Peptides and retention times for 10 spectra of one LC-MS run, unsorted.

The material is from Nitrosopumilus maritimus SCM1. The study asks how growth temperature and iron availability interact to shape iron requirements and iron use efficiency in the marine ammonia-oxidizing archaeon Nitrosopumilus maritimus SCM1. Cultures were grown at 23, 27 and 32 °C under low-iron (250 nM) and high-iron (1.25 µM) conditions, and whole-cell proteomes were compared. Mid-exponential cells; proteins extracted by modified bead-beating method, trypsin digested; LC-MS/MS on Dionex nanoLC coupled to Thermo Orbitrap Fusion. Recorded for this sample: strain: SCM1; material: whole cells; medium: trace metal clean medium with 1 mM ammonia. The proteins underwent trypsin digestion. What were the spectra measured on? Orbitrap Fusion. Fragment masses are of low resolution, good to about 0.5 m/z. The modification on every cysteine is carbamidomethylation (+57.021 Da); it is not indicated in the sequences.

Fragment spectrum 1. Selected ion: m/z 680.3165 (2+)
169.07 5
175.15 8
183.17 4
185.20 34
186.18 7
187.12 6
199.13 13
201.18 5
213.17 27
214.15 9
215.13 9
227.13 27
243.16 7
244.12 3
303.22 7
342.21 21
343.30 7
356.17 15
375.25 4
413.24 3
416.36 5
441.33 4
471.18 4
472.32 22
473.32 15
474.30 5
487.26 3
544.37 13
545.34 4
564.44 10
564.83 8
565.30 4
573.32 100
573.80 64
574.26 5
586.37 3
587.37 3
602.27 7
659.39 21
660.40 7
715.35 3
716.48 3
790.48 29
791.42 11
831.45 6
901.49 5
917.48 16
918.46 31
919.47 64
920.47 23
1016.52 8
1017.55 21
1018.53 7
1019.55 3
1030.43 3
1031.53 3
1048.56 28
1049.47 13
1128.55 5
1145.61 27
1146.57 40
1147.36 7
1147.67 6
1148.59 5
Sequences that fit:
- VDPEEMDQIQR | 0.99
Ion assignments: 175.15 is y1, 215.13 is b2, 303.22 is y2, 413.24 is a4, 416.36 is y3, 441.33 is b4, 544.37 is y4, 545.34 is y4 M+1, 564.44 is y9-H2O++, 573.32 is y9++, 659.39 is y5, 660.40 is y5 M+1, 790.48 is y6, 791.42 is y6 M+1, 901.49 is y7-H2O, 919.47 is y7, 920.47 is y7 M+1, 1030.43 is y8-H2O, 1048.56 is y8, 1049.47 is y8 M+1, 1128.55 is y9-NH3, 1145.61 is y9
RT (min): 15.7

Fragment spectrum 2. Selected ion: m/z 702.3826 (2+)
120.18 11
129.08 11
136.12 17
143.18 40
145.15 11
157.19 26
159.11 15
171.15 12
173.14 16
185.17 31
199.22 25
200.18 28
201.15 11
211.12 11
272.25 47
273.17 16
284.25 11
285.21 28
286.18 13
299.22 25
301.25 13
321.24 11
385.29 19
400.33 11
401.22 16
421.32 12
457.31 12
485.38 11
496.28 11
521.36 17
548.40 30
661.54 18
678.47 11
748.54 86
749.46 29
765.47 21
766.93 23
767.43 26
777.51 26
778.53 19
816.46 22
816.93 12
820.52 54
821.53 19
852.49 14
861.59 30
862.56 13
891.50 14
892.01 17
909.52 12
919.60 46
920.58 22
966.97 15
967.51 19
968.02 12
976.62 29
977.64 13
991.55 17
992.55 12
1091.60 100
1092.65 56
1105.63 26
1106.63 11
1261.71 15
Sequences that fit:
- AAGIDDISIYIPR | 0.99
Ion assignments: 136.12 is Imm-Y, 143.18 is b2, 157.19 is y1-H2O, 200.18 is b3, 272.25 is y2, 285.21 is a4, 385.29 is y3, 400.33 is a5, 548.40 is y4, 661.54 is y5, 748.54 is y6, 749.46 is y6 M+1, 861.59 is y7, 862.56 is y7 M+1, 976.62 is y8, 977.64 is y8 M+1, 991.55 is a10, 1091.60 is y9, 1092.65 is y9 M+1, 1261.71 is y11
RT (min): 39.1

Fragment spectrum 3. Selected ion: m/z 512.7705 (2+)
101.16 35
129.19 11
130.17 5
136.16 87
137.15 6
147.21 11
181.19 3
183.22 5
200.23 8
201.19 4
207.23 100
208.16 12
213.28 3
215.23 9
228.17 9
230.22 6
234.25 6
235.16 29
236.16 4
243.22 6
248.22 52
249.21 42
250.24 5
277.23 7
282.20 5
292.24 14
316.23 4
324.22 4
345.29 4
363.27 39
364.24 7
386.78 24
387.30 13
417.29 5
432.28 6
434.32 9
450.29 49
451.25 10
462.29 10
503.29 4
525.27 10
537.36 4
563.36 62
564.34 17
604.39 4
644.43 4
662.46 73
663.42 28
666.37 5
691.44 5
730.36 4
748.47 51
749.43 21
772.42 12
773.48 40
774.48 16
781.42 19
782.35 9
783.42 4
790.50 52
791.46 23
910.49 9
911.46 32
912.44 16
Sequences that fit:
- AYQVISDTK | 0.99
Ion assignments: 129.19 is y1-H2O, 136.16 is Imm-Y, 147.21 is y1, 207.23 is a2, 230.22 is y2-H2O, 235.16 is b2, 248.22 is y2, 282.20 is y5++, 363.27 is y3 or b3, 386.78 is y7-H2O++, 432.28 is y4-H2O, 434.32 is a4, 450.29 is y4, 451.25 is y4 M+1, 462.29 is b4, 563.36 is y5, 564.34 is y5 M+1, 662.46 is y6, 663.42 is y6 M+1, 772.42 is y7-H2O, 773.48 is y7-NH3, 774.48 is y7-NH3 M+1, 790.50 is y7, 791.46 is y7 M+1
RT (min): 9.4

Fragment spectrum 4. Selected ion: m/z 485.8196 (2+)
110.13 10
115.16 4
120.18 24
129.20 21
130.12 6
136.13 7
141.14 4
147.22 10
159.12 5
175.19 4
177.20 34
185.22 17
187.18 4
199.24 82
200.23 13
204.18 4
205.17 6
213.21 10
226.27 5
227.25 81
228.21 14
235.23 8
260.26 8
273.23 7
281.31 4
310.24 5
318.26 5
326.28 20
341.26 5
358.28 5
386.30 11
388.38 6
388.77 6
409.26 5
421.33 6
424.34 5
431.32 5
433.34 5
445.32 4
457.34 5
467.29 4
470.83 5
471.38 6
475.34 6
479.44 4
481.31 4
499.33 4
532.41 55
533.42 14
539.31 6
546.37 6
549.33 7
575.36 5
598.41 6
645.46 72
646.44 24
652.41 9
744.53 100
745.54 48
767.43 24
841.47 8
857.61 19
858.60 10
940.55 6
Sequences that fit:
- ILVLGSGAIK | 0.99
Ion assignments: 129.20 is y1-H2O, 147.22 is y1, 199.24 is a2, 227.25 is b2, 260.26 is y2, 326.28 is b3, 388.38 is y4, 421.33 is b4-H2O, 457.34 is y5-H2O, 475.34 is y5, 532.41 is y6, 533.42 is y6 M+1, 645.46 is y7, 646.44 is y7 M+1, 744.53 is y8, 745.54 is y8 M+1, 857.61 is y9, 858.60 is y9 M+1
RT (min): 25.2

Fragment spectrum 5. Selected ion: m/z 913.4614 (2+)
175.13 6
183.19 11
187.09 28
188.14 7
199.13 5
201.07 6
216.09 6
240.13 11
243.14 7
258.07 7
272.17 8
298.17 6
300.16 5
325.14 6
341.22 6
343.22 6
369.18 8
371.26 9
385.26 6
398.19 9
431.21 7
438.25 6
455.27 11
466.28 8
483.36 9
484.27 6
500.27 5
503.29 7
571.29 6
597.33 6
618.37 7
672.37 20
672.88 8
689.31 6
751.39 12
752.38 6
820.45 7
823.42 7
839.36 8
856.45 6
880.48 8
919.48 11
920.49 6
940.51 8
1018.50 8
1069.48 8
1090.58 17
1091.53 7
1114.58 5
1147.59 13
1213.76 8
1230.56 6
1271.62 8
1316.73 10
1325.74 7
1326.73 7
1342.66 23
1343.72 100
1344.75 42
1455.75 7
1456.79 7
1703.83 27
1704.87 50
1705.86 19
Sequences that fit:
- NTGPIPVEVVMADVNDR | 0.99
Ion assignments: 175.13 is y1, 199.13 is b2-NH3, 216.09 is b2, 272.17 is y2-H2O, 455.27 is a5, 466.28 is b5-NH3, 483.36 is b5, 503.29 is y4, 618.37 is y5, 672.37 is y6-NH3 or y12++, 689.31 is y6, 820.45 is y7, 856.45 is y16++, 919.48 is y8, 920.49 is y8 M+1, 1018.50 is y9, 1147.59 is y10, 1325.74 is y12-H2O, 1343.72 is y12, 1344.75 is y12 M+1, 1456.79 is y13
RT (min): 40.7

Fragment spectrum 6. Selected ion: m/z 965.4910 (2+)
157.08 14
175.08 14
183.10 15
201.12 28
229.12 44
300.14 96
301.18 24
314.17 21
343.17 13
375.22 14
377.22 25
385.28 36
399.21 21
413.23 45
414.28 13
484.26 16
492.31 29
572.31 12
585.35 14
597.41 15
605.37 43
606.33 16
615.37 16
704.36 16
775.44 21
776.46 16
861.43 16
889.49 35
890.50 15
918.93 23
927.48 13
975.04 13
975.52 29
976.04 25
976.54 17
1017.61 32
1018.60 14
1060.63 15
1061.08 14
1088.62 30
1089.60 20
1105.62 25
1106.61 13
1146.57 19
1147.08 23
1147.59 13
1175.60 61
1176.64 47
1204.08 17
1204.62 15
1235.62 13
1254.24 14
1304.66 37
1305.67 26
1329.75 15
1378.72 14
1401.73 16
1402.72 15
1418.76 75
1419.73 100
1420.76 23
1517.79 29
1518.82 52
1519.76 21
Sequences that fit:
- VEAIVNESAQNAVIDAMR | 0.99
Ion assignments: 157.08 is y1-H2O, 175.08 is y1, 201.12 is a2, 229.12 is b2, 300.14 is b3, 377.22 is y3, 385.28 is a4, 413.23 is b4, 414.28 is b4 M+1, 484.26 is a5, 492.31 is y4, 605.37 is y5, 606.33 is y5 M+1, 704.36 is y6, 775.44 is y7, 889.49 is y8, 890.50 is y8 M+1, 1017.61 is y9, 1018.60 is y9 M+1, 1088.62 is y10, 1089.60 is y10 M+1, 1175.60 is y11, 1176.64 is y11 M+1, 1304.66 is y12, 1305.67 is y12 M+1, 1418.76 is y13, 1517.79 is y14
RT (min): 35.0

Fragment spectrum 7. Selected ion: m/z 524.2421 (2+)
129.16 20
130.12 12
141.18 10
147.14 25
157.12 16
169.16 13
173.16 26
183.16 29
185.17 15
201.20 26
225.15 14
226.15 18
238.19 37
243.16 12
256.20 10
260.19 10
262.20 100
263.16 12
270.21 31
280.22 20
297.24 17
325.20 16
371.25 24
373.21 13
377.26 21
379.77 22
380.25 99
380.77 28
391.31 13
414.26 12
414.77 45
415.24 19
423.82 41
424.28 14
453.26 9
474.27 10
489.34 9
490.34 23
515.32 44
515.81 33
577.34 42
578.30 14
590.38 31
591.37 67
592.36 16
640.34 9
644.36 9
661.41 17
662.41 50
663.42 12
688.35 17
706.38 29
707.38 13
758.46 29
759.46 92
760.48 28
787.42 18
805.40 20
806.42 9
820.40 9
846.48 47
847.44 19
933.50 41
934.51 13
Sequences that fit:
- QNVEWEDK | 0.99
Ion assignments: 129.16 is y1-H2O, 147.14 is y1, 225.15 is b2-H2O, 226.15 is b2-NH3, 243.16 is b2, 262.20 is y2, 325.20 is b3-NH3, 373.21 is y3-H2O, 391.31 is y3, 453.26 is b4-H2O, 515.32 is p-H2O++, 577.34 is y4, 578.30 is y4 M+1, 640.34 is b5-NH3, 688.35 is y5-H2O, 706.38 is y5, 707.38 is y5 M+1, 787.42 is y6-H2O, 805.40 is y6, 806.42 is y6 M+1
RT (min): 9.6

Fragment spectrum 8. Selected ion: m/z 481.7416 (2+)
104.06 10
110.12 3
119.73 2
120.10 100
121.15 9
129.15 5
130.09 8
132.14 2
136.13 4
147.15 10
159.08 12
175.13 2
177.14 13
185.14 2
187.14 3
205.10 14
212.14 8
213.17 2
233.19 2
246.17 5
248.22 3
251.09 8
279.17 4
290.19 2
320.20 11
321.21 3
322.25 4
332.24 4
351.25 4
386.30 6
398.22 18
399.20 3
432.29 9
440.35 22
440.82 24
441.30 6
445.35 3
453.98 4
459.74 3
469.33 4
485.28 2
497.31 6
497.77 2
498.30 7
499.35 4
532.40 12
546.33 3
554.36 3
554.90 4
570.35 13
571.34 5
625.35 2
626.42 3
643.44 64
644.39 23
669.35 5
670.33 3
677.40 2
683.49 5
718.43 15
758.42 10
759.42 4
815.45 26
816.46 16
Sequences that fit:
- FGDPNWVK | 0.99
Ion assignments: 129.15 is y1-H2O, 130.09 is y1-NH3, 147.15 is y1, 159.08 is Imm-W, 177.14 is a2, 187.14 is b2-H2O, 205.10 is b2, 246.17 is y2, 320.20 is b3, 322.25 is y5++, 432.29 is y3, 546.33 is y4, 625.35 is y5-H2O, 626.42 is y5-NH3, 643.44 is y5, 644.39 is y5 M+1, 758.42 is y6, 759.42 is y6 M+1, 815.45 is y7
RT (min): 20.6

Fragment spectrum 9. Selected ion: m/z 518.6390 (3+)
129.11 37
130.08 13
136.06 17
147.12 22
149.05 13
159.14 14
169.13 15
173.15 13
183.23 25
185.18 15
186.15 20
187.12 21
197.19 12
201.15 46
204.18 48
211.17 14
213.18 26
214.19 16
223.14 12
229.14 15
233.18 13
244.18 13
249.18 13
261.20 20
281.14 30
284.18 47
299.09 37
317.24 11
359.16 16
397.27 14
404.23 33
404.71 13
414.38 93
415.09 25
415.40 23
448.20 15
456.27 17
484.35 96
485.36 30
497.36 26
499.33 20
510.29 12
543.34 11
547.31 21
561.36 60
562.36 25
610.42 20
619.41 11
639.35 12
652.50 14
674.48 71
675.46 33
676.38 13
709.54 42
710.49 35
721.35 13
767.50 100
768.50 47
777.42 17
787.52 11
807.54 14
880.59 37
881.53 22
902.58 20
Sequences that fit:
- KIEIPADIIM[Oxidation]PIGK | 0.99
Ion assignments: 129.11 is y1-H2O, 147.12 is y1, 159.14 is y3++, 186.15 is y2-H2O or b3++, 204.18 is y2, 317.24 is y3, 397.27 is y4-NH3, 414.38 is y4, 484.35 is b4, 485.36 is b4 M+1, 497.36 is b9++, 543.34 is y5-H2O, 561.36 is y5, 562.36 is y5 M+1, 610.42 is b11-H2O++, 619.41 is b11++, 652.50 is b6, 674.48 is y6, 675.46 is y6 M+1, 767.50 is b7, 768.50 is b7 M+1, 787.52 is y7, 880.59 is b8, 881.53 is b8 M+1, 902.58 is y8
RT (min): 33.5

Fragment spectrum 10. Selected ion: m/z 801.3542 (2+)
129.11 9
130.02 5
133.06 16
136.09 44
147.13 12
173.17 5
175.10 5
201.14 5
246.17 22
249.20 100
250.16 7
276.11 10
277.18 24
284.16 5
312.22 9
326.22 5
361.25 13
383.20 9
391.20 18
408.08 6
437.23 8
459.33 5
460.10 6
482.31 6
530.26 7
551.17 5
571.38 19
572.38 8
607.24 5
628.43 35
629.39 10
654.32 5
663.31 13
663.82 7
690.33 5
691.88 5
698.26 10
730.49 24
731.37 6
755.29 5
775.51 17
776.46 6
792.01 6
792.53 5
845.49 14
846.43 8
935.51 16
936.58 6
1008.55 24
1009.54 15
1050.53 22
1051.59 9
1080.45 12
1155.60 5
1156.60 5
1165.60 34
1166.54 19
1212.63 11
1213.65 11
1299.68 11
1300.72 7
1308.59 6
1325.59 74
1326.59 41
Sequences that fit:
- YICDDCFGPLDVK | 0.99
Ion assignments: 129.11 is y1-H2O, 147.13 is y1, 246.17 is y2, 249.20 is a2, 277.18 is b2, 361.25 is y3, 437.23 is b3, 459.33 is y8-H2O++, 571.38 is y5, 572.38 is y5 M+1, 628.43 is y6, 629.39 is y6 M+1, 654.32 is y11-H2O++, 663.31 is y11++, 775.51 is y7, 776.46 is y7 M+1, 792.53 is p-H2O++, 935.51 is y8, 936.58 is y8 M+1, 1050.53 is y9, 1051.59 is y9 M+1, 1165.60 is y10, 1166.54 is y10 M+1, 1308.59 is y11-NH3, 1325.59 is y11, 1326.59 is y11 M+1
RT (min): 31.5